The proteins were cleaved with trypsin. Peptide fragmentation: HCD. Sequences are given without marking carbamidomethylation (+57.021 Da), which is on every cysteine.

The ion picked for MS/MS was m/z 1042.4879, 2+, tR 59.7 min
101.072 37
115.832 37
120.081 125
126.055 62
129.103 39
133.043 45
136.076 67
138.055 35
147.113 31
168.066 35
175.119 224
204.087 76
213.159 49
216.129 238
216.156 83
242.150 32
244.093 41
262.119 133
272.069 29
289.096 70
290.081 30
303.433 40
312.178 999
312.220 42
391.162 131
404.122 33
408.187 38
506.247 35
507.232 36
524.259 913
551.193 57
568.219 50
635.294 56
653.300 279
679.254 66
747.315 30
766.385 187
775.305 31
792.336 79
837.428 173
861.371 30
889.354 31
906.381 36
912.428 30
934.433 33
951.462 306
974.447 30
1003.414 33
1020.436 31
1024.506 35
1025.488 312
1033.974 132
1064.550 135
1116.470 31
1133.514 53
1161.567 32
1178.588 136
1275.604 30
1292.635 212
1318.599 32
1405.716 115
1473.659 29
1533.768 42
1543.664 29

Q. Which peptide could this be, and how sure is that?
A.
1. FNECQLNNLNALEPDHR 0.99

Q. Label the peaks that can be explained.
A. 101.07: Imm-Q; 120.08: Imm-F; 133.04: Imm-C(cam); 175.12: y(1); 242.15: int QL; 244.09: int NE; 262.12: b(2); 272.07: int EC-H2O; 289.10: int CQ; 290.08: int EC; 312.18: y(2); 391.16: b(3); 404.12: int NEC; 506.25: y(4)-H2O; 507.23: y(4)-NH3; 524.26: y(4); 551.19: b(4); 635.29: y(5)-H2O; 653.30: y(5); 679.25: b(5); 766.39: y(6); 775.31: b(6)-NH3; 792.34: b(6); 837.43: y(7); 889.35: b(7)-NH3; 906.38: b(7); 934.43: y(8)-NH3; 951.46: y(8); 1033.97: prec-NH3^2; 1064.55: y(9); 1116.47: b(9)-NH3; 1133.51: b(9); 1161.57: y(10)-NH3; 1178.59: y(10); 1275.60: y(11)-NH3; 1292.64: y(11); 1318.60: b(11); 1405.72: y(12); 1533.77: y(13)

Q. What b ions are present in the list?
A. b2, b3, b4, b5, b6, b7, b9 and b11.

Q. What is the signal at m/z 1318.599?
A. For m/z 1318.599, the assignment is b(11): the first 11 residues (FNECQLNNLNA), charge 1+.

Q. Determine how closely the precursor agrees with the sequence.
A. The mass error is +3.4 ppm, as the calculated m/z is 1042.4843.

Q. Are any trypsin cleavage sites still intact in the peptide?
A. Zero.